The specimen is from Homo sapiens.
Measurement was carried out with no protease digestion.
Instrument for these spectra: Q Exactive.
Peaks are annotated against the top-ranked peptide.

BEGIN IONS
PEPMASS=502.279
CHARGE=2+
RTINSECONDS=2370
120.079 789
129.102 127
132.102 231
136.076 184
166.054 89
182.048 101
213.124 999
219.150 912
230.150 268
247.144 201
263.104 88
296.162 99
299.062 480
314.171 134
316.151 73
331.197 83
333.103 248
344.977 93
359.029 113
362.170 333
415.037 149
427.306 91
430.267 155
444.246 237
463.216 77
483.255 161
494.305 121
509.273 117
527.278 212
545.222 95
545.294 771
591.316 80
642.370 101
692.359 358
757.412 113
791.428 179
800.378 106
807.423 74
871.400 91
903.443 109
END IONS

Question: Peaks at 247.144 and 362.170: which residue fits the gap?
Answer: For a gap of 115.026, the match is aspartate (D), with residue mass 115.027.

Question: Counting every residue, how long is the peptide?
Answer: Residues: 9.

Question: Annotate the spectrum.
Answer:
y2	213.12
a2	219.15
imm(F)	120.08
b3	362.17
int. TK	230.15
int. DVTK	444.25
b2	247.14
b7	791.43
int. VTKT	430.27
y3	314.17
y7	757.41
y3-H2O	296.16
int. FD	263.10
int. TKT	331.20
int. FDVT	463.22
int. DVT	316.15

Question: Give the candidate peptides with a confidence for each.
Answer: {"VFDVTKTPP": 0.98}

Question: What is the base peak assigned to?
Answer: The signal at m/z 213.124 is annotated y2: the last 2 residues (PP), charge 1+.

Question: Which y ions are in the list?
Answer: y2, y3 and y7.

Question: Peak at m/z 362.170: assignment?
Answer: The signal at m/z 362.170 is annotated b3: the first 3 residues (VFD), charge 1+.

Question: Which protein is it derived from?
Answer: Diacylglycerol kinase epsilon (DGKE, P52429), residues 249 to 257.